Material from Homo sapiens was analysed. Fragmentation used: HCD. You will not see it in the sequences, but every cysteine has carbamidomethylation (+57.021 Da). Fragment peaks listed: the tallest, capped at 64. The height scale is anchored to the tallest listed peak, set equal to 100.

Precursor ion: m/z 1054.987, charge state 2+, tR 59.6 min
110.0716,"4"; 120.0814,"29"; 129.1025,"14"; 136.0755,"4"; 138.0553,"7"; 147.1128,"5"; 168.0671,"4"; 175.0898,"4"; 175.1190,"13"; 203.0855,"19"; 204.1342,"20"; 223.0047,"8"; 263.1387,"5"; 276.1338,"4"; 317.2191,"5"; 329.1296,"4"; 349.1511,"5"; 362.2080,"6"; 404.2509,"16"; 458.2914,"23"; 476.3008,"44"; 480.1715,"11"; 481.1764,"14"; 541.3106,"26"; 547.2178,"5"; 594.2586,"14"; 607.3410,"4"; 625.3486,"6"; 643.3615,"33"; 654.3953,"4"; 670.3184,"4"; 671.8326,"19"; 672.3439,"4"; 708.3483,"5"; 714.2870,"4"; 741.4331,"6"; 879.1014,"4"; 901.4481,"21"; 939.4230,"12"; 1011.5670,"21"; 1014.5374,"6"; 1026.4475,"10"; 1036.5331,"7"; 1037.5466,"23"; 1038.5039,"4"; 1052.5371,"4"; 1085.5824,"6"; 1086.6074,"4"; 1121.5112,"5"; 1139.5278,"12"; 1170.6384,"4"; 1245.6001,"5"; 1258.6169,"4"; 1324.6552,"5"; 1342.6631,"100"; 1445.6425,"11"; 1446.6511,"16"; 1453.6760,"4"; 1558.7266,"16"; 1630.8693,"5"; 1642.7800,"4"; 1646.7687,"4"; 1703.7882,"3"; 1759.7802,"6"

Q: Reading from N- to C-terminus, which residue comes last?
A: Lysine, i.e. K.

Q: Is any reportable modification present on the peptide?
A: No, there is none to report.

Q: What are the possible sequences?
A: MAFGGSSEPCALCSLHSIGK
Estimated probability: 99%

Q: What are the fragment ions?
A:
| m/z | ion |
|---|---|
| 147.1128 | y1 |
| 204.1342 | y2 |
| 317.2191 | y3 |
| 404.2509 | y4 |
| 541.3106 | y5 |
| 654.3953 | y6 |
| 741.4331 | y7 |
| 901.4481 | y8 |
| 1014.5374 | y9 |
| 1085.5824 | y10 |
| 1245.6001 | y11 |
| 1342.6631 | y12 |
| 671.8326 | y12 2+ |
| 1558.7266 | y14 |
| 203.0855 | b2 |
| 129.1025 | y1-H2O |
| 1324.6552 | y12-H2O |
| 1453.6760 | y13-H2O |
| 175.0898 | a2 |
| 276.1338 | internal-AFG |
| 329.1296 | internal-PCA |
| 349.1511 | internal-FGGS |
| 110.0716 | immonium H |
| 120.0814 | immonium F |

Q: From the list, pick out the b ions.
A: b2.

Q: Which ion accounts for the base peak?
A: The m/z 1342.6631 peak is y12, meaning the last 12 residues (PCALCSLHSIGK), charge 1+.